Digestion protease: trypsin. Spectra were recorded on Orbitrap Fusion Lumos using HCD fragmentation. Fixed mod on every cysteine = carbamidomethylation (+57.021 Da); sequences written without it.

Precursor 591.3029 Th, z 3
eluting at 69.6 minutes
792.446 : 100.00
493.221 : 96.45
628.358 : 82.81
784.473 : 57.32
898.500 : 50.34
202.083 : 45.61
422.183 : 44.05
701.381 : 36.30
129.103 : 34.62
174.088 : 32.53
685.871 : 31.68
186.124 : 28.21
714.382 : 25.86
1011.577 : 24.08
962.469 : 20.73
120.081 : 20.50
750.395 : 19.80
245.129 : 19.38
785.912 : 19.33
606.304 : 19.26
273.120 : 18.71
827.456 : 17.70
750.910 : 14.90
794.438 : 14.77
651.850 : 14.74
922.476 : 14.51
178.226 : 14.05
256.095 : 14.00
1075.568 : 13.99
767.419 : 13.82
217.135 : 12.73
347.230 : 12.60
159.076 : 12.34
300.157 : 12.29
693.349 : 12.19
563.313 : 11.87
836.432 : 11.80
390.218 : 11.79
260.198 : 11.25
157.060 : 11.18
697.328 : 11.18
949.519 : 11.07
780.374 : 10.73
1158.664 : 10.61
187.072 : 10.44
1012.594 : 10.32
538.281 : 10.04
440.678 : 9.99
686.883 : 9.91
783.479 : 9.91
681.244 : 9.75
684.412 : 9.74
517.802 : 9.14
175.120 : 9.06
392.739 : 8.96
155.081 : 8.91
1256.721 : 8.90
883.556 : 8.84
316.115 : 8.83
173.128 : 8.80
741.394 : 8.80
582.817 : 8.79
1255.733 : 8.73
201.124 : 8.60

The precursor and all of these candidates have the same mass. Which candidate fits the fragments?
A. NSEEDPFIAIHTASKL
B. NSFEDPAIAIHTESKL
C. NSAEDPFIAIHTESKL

NSAEDPFIAIHTESKL, option C.

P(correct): 99%
Annotation: 120.08 imm(F); 174.09 a2; 202.08 b2; 245.13 a3; 256.10 b3-NH3; 260.20 y2; 273.12 b3; 316.12 int. AED; 347.23 y3; 628.36 y11^2; 685.87 y12^2; 714.38 y6; 741.39 y13-H2O^2; 750.40 y13^2; 785.91 y14^2; 827.46 y7; 898.50 y8; 1011.58 y9; 1158.66 y10